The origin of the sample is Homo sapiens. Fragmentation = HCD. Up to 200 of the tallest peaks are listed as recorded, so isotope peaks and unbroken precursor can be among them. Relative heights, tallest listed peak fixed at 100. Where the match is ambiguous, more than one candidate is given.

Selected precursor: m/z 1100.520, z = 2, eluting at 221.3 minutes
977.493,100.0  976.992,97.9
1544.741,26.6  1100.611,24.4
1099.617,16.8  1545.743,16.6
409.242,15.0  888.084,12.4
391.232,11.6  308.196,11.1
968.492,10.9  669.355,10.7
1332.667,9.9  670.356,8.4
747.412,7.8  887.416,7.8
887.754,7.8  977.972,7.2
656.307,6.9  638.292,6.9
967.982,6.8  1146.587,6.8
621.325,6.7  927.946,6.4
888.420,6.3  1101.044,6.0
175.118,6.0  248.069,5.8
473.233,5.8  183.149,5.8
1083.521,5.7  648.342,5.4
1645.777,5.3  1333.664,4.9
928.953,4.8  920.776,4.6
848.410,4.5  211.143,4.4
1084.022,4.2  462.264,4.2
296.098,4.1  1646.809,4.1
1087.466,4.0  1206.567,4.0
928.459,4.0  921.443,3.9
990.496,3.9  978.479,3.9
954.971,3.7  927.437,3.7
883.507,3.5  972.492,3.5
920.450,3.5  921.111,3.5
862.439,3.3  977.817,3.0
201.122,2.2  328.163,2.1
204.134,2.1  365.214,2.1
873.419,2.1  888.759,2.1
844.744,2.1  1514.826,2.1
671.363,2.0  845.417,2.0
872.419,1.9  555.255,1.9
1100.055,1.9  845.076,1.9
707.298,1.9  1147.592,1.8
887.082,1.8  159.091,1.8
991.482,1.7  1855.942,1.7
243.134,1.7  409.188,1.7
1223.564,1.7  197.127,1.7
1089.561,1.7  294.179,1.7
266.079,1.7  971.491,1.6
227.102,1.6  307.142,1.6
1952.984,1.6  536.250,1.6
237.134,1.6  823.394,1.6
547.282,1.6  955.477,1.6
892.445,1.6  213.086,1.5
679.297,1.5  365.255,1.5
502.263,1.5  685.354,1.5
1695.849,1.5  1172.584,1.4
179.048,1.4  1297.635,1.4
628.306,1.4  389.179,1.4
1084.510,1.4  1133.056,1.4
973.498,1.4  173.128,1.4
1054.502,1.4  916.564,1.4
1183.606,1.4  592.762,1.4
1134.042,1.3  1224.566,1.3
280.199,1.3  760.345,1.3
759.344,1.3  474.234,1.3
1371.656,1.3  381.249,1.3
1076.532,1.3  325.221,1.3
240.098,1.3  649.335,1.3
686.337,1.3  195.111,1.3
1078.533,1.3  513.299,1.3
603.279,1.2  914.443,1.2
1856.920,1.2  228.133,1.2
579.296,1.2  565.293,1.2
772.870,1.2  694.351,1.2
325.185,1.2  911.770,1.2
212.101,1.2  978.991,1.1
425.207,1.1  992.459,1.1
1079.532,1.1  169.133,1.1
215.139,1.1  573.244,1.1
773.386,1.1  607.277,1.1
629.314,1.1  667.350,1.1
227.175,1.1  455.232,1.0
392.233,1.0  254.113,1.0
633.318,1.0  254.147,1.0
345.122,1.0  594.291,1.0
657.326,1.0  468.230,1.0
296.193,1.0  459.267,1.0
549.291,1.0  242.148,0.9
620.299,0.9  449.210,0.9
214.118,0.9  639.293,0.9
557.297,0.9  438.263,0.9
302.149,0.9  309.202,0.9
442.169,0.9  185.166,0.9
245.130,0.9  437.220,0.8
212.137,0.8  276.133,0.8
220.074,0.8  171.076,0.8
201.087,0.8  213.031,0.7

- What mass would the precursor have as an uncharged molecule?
  Computed: 2199.025 Da. Method: (m/z − 1.00728) × 2.

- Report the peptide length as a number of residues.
  It has 19 residues.

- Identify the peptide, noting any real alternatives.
  1. SC(cam)PPLTPDWGVQDVWSSLR - confident, 99%

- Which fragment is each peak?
  175.118 y1 +R, 462.264 y4 +SSL, 648.342 y5 +W, 747.412 y6 +V, 862.439 y7 +D, 990.496 y8 +Q, 1089.561 y9 +V, 1146.587 y10 +G, 1332.667 y11 +W, 1544.741 y13 +PD, 772.870 y13++, 1645.777 y14 +T, 823.394 y14++, 1855.942 y16 +PL, 1952.984 y17 +P, 976.992 y17++, 248.069 b2 +SC(cam), 345.122 b3 +P, 442.169 b4 +P, 555.255 b5 +L, 656.307 b6 +T, 845.417 y7-NH3, 972.492 y8-H2O, 967.982 y17-H2O++, 638.292 b6-H2O, 220.074 a2, 628.306 a6, 173.128 internal-SL-CO, 183.149 internal-PL-CO, 195.111 internal-PP, 197.127 internal-LT-H2O, 201.122 internal-SL, 211.143 internal-PL, 213.086 internal-PD, 215.139 internal-LT, 228.133 internal-VQ, 308.196 internal-PPL, 409.242 internal-PPLT, 474.234 internal-WSSL, 621.325 internal-PPLTPD, 159.091 imm W, 309.202 internal-PPL 13C, 629.314 a6 13C, 639.293 b6-H2O 13C, 973.498 y8-H2O 13C, 977.493 y17++ 13C, 1147.592 y10 13C, 1333.664 y11 13C, 1545.743 y13 13C

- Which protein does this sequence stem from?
  Bifunctional phosphoribosylaminoimidazole carboxylase/phosphoribosylaminoimidazole succinocarboxamide synthetase (PAICS, P22234), residues 349 to 367.

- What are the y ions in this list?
  y1, y4, y5, y6, y7, y8, y9, y10, y11, y13, y14, y16 and y17.